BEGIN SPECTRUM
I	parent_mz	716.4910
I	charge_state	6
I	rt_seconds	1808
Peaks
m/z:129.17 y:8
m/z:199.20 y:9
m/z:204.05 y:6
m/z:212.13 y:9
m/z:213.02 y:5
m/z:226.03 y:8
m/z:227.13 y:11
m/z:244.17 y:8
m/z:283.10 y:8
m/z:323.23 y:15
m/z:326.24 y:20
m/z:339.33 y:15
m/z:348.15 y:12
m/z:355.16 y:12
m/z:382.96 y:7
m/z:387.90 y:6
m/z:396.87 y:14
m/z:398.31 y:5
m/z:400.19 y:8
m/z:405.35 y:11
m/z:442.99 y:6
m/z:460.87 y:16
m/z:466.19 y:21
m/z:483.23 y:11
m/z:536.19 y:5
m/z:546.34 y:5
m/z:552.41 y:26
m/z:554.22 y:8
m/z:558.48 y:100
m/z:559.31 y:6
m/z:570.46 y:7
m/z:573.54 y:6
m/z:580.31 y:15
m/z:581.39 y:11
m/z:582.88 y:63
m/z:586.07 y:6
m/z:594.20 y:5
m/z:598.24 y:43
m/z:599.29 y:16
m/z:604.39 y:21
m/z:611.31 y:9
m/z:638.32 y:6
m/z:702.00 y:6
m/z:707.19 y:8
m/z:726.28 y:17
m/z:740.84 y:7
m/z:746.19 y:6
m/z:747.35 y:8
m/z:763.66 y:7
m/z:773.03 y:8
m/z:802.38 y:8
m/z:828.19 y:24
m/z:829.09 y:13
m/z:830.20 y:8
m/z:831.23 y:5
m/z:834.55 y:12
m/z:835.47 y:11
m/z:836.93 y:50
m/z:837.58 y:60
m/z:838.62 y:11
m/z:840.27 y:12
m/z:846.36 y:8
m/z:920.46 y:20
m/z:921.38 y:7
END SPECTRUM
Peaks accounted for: {"y2": 204.05, "y4": 398.31, "y7": 747.35, "y11^2": 604.39, "y15^2": 836.93, "y23^3": 840.27, "b2": 244.17, "b3": 400.19, "b5": 598.24, "b6^2": 348.15, "b7^2": 396.87, "b8": 920.46, "b8^2": 460.87, "y1-H2O": 129.17, "y3-H2O": 323.23, "b2-H2O": 226.03, "b2-NH3": 227.13, "b5-H2O": 580.31, "b5 iso1": 599.29, "b8 iso1": 921.38}
First choice: NERPTPPQPEQQQDMPGQTEAM(+15.99)DPRPDHGEHSYVGHGK
Confidence in the match: 50%
Could also be: NERPTPPQPEQQQDM(+15.99)PGQTEAMDPRPDHGEHSYVGHGK, probability 40%
Protein: SDR family oxidoreductase (N4G62_11015, A0ABU5LRJ6) | Residues: 2-39

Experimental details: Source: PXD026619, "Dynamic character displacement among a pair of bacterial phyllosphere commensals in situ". Organisms in this study: Rhizobium sp. Leaf68 and Sphingomonas sp. Leaf257. Proteolytic enzyme: trypsin. For these measurements the instrument was Orbitrap Fusion and fragmentation was done by HCD. Fragments were measured at unit resolution, so match them within 0.5 m/z.